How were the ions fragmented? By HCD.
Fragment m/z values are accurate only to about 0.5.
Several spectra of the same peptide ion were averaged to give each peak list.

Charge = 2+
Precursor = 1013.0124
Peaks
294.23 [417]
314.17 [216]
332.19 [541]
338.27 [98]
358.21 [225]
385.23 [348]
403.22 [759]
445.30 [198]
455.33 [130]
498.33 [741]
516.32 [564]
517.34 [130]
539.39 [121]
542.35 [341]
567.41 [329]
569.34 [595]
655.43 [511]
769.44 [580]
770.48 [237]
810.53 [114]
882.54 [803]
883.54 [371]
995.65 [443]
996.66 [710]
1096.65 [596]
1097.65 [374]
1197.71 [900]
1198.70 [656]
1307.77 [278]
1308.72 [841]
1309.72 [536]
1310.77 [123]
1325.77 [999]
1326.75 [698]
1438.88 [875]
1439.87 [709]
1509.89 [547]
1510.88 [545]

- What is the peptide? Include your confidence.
  1. ASEDLAIQTTILDSSWFK (99%)

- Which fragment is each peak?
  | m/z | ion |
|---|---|
| 294.23 | y2 +FK |
| 567.41 | y4 +SW |
| 769.44 | y6 +DS |
| 882.54 | y7 +L |
| 995.65 | y8 +I |
| 1096.65 | y9 +T |
| 1197.71 | y10 +T |
| 1325.77 | y11 +Q |
| 1438.88 | y12 +I |
| 1509.89 | y13 +A |
| 403.22 | b4 |
| 516.32 | b5 +L |
| 1307.77 | y11-H2O |
| 385.23 | b4-H2O |
| 498.33 | b5-H2O |
| 569.34 | b6-H2O |
| 810.53 | b8-H2O |
| 517.34 | b5 13C |
| 770.48 | y6 13C |
| 883.54 | y7 13C |
| 1097.65 | y9 13C |
| 1198.70 | y10 13C |
| 1326.75 | y11 13C |
| 1439.87 | y12 13C |
| 1510.88 | y13 13C |

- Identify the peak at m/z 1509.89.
  The ion observed at m/z 1509.89 is y13. It represents the last 13 residues (AIQTTILDSSWFK), charge 1+.

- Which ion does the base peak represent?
  m/z 1325.77: y11, the last 11 residues (QTTILDSSWFK), charge 1+.

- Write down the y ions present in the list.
  y2, y4, y6, y7, y8, y9, y10, y11, y12 and y13.